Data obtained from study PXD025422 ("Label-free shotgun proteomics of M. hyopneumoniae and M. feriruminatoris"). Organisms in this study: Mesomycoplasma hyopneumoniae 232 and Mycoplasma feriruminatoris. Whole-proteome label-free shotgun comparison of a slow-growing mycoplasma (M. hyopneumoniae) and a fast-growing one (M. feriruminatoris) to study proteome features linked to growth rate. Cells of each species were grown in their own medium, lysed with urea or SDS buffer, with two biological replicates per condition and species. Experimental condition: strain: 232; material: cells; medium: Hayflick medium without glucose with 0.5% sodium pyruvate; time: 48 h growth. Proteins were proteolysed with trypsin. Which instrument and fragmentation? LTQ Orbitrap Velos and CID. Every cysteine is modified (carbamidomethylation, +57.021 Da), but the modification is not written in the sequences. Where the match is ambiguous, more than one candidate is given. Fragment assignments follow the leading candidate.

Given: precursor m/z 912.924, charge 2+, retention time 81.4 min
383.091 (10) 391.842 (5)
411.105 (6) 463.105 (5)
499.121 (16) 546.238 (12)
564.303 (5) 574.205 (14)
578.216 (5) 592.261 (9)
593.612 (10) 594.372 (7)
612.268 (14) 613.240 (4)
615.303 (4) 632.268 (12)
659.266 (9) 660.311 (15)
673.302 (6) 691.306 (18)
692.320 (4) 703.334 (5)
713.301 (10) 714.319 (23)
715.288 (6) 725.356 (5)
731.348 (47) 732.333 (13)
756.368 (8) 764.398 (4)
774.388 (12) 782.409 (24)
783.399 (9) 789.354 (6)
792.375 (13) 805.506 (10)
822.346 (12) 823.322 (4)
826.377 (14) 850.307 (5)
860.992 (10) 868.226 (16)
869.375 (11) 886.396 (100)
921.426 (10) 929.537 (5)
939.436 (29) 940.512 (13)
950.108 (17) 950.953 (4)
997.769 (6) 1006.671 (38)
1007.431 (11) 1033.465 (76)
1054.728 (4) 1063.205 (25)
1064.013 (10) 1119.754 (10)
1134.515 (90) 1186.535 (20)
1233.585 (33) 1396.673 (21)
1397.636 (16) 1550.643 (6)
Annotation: y5 660.31, y6 789.35, y7 886.40, y8 1033.47, y9 1134.52, y10 1233.59, y11 1396.67, b5 592.26, b6 691.31, b7 792.38, b8 939.44, y7-NH3 869.38, b6-H2O 673.30, b8-H2O 921.43, internal PENYQ 632.27, b6 iso1 692.32
Assignment: EADIYVTFPENYQVH
Confidence: very strong, 99%
Mods: none; Monoisotopic mass: 1823.8366 Da; Bond coverage: 7 of 14; Measured neutral mass: 1823.833 Da